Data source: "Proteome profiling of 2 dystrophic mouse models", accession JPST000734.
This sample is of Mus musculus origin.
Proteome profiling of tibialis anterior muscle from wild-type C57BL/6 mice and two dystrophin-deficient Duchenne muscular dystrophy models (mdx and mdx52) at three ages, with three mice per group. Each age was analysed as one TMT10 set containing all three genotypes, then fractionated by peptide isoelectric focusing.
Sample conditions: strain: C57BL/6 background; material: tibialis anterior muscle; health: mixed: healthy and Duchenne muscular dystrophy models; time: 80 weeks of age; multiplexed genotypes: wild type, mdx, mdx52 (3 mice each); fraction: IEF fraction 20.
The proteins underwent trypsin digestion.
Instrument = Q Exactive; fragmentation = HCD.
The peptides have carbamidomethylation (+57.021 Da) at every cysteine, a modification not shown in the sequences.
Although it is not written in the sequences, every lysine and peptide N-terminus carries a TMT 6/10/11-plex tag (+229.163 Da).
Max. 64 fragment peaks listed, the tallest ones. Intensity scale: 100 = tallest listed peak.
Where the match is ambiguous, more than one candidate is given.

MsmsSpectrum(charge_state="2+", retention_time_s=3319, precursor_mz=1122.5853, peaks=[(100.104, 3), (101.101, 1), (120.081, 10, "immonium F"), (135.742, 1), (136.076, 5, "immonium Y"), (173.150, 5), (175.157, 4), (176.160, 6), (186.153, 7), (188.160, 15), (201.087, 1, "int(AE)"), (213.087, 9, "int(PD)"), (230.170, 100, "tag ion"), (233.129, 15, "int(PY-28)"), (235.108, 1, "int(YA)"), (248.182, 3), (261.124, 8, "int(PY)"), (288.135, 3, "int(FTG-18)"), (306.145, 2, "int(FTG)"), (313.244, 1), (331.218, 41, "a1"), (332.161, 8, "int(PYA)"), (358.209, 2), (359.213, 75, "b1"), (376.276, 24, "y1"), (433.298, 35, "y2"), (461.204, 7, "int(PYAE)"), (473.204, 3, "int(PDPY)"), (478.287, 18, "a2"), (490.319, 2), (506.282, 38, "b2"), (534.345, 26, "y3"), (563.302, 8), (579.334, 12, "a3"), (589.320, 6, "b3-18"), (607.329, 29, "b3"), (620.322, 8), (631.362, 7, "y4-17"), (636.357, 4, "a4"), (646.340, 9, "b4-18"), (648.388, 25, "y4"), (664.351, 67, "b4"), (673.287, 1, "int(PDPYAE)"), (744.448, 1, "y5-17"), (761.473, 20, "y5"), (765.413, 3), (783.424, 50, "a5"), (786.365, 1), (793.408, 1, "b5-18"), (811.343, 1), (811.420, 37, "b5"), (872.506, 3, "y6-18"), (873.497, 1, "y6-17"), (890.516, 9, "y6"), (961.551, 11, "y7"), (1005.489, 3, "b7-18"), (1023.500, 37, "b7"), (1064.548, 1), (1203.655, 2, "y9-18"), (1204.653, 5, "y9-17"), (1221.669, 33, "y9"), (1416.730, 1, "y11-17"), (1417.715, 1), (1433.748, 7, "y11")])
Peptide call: EFTGFPDPYAELNTGK
Est. probability: 0.99
Elemental formula: C98[13C]8H156N20[15N]2O31
Calculated monoisotopic mass: 2243.1516 Da
Mass error: +2.0 ppm
Explained intensity: 92%
Bond coverage: 13 of 15
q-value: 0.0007
Protein's organism: Mus musculus
Precursor neutral mass: 2243.156 Da